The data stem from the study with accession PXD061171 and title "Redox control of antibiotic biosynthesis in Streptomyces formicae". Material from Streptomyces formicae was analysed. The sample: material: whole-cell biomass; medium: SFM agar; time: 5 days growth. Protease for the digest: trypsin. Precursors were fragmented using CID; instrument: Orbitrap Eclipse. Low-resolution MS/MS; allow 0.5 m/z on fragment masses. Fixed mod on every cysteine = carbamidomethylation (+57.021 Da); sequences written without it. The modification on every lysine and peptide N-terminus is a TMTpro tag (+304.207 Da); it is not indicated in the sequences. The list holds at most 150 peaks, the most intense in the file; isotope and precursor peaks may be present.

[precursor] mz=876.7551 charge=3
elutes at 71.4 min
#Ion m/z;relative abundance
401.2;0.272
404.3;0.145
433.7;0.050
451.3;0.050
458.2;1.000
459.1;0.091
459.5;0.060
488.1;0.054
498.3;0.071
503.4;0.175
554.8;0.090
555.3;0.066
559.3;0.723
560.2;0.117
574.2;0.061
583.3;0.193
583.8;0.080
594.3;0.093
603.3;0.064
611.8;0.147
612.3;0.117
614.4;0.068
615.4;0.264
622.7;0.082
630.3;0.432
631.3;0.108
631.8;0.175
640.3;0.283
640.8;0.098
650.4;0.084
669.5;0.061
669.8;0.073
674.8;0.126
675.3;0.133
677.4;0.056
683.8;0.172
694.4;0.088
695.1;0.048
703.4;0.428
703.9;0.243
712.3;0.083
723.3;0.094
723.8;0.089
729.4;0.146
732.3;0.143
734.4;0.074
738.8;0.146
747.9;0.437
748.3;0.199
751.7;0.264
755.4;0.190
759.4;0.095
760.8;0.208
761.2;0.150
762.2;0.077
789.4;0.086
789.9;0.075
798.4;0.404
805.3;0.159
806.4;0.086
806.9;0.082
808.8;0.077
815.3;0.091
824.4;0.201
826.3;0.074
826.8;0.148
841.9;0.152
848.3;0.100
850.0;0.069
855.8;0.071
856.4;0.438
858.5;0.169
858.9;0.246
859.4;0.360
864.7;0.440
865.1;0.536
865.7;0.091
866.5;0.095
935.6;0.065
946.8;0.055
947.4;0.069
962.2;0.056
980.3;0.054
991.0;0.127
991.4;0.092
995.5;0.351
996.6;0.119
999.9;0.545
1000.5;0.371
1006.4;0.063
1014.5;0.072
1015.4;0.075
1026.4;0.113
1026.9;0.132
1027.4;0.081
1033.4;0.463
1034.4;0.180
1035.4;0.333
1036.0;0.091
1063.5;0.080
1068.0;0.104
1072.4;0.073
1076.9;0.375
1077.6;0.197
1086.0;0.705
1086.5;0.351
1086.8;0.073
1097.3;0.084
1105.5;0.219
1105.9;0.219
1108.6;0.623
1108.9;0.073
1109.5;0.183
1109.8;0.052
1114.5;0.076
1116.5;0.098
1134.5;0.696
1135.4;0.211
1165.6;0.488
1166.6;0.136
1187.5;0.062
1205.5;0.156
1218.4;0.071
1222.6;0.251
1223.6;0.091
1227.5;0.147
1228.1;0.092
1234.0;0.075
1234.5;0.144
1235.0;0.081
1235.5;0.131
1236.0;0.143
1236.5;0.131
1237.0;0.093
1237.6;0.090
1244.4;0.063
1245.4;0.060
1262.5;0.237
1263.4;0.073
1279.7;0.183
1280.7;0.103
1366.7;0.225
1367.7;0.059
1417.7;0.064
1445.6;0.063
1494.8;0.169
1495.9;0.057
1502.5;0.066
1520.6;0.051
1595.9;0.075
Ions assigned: y3 at 401.2, b1 at 404.3, y4 at 458.2, y4 iso1 at 459.1, b2 at 503.4, y5 at 559.3, y5 iso1 at 560.2, y11(2+) at 603.3, y6-18 at 612.3, y6 at 630.3, y6 iso1 at 631.3, y12(2+) at 631.8, b3 at 650.4, b11(2+) at 683.8, b12-18(2+) at 703.4, b12(2+) at 712.3, y15(2+) at 732.3, b13(2+) at 747.9, y7 at 759.4, y16(2+) at 760.8, b14(2+) at 798.4, y8-17 at 856.4, b5 at 866.5, b16(2+) at 935.6, b6 at 995.5, b6 iso1 at 996.6, b17(2+) at 999.9, y9-18 at 1015.4, y9 at 1033.4, y9 iso1 at 1034.4, b18(2+) at 1035.4, y21(2+) at 1063.5, b19-18(2+) at 1076.9, b19(2+) at 1086.0, b7 at 1108.6, b20(2+) at 1114.5, y10-18 at 1116.5, y10 at 1134.5, y10 iso1 at 1135.4, b8 at 1165.6, b8 iso1 at 1166.6, y11-18 at 1187.5, y11 at 1205.5, b9 at 1222.6, b9 iso1 at 1223.6, b22(2+) at 1227.5, y12 at 1262.5, y12 iso1 at 1263.4, b10 at 1279.7, b10 iso1 at 1280.7, b11 at 1366.7, b11 iso1 at 1367.7, y15-18 at 1445.6, b13 at 1494.8, b13 iso1 at 1495.9, y16 at 1520.6, b14 at 1595.9
Peptide: VVFTDELGGGSGATCNEATGPER
P(correct): 99%
Formula: C103[13C]7H175N29[15N]2O41S; Calculated monoisotopic mass: 2627.2458 Da; Intensity explained: 54%; Neutral mass: 2627.243 Da